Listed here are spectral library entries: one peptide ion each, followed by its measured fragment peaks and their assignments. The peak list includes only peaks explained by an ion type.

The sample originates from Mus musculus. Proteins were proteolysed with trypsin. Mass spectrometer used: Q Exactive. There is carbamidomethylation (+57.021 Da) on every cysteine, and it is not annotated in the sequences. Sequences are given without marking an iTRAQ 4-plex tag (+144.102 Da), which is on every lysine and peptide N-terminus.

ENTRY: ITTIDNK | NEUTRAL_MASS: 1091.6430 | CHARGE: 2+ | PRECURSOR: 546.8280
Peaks
145.108 (90%) <whole tag>
230.198 (22%) <a1>
258.193 (29%) <b1>
291.215 (67%) <y1>
359.240 (18%) <b2>
388.231 (15%) <y2-NH3>
405.258 (100%) <y2>
442.278 (16%) <b3-H2O>
460.288 (12%) <b3>
520.285 (35%) <y3>
633.369 (18%) <y4>
688.401 (16%) <b5>
734.417 (22%) <y5>
835.468 (50%) <y6>
//
Est. probability: 99%

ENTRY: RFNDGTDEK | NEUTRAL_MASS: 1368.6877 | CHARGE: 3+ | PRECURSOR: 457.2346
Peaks
120.081 (11%) <imm. F>
145.108 (16%) <whole tag>
151.109 (11%) <b1++>
217.082 (9%) <int(TD)>
281.665 (33%) <b3++>
291.215 (100%) <y1>
330.665 (11%) <b4-NH3++>
339.179 (99%) <b4++>
367.689 (39%) <b5++>
402.248 (62%) <y2-H2O>
409.208 (11%) <b6-H2O++>
420.258 (85%) <y2>
431.253 (13%) <b2-NH3>
475.727 (12%) <b7++>
535.286 (42%) <y3>
545.297 (20%) <b3-NH3>
562.323 (25%) <b3>
636.335 (8%) <y4>
660.324 (15%) <b4-NH3>
677.351 (30%) <b4>
693.356 (11%) <y5>
717.346 (7%) <b5-NH3>
734.372 (18%) <b5>
950.448 (7%) <b7>
//
Est. probability: 99%

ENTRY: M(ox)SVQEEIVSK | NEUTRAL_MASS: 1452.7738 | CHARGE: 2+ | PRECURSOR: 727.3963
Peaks
145.108 (68%) <whole tag>
291.214 (100%) <y1>
292.144 (14%) <b1>
378.246 (80%) <y2>
414.246 (20%) <b3-CH4SO>
450.250 (15%) <a3>
477.314 (40%) <y3>
542.306 (21%) <b4-CH4SO>
590.400 (24%) <y4>
695.397 (53%) <precursor-CH4SO++>
800.389 (29%) <b6-CH4SO>
848.487 (20%) <y6>
913.477 (15%) <b7-CH4SO>
976.538 (18%) <y7>
//
Est. probability: 99%